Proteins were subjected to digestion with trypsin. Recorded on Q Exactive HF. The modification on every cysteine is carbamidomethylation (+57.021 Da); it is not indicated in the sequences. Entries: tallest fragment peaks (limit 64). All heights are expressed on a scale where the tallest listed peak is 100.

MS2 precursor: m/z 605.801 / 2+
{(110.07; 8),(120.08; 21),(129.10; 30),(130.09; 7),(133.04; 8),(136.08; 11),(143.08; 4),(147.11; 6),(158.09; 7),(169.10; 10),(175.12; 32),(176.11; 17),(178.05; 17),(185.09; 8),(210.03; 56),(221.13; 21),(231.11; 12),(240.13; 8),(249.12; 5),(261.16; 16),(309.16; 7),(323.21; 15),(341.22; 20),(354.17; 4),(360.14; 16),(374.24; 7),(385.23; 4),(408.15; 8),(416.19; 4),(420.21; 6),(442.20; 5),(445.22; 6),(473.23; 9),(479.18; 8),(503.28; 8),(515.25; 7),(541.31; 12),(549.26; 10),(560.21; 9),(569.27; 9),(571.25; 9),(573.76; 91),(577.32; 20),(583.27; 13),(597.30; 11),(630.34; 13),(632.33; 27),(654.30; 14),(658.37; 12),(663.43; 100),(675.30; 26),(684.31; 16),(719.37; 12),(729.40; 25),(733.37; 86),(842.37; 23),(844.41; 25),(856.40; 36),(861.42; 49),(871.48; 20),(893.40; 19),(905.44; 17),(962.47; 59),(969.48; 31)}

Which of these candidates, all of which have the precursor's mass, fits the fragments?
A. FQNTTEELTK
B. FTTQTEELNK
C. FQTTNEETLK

Choose B, FTTQTEELNK. Matched fragment ions of the b and y series: 1 for A, 9 for B and 2 for C.

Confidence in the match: 99%
Peak identities: {"120.08": "immonium F", "129.10": "y1-H2O", "130.09": "y1-NH3", "147.11": "y1", "221.13": "a2", "231.11": "b2-H2O", "249.12": "b2", "261.16": "y2", "360.14": "internal-TEE", "374.24": "y3", "473.23": "y8-NH3²⁺", "503.28": "y4", "632.33": "y5", "733.37": "y6", "844.41": "y7-NH3", "861.42": "y7", "962.47": "y8"}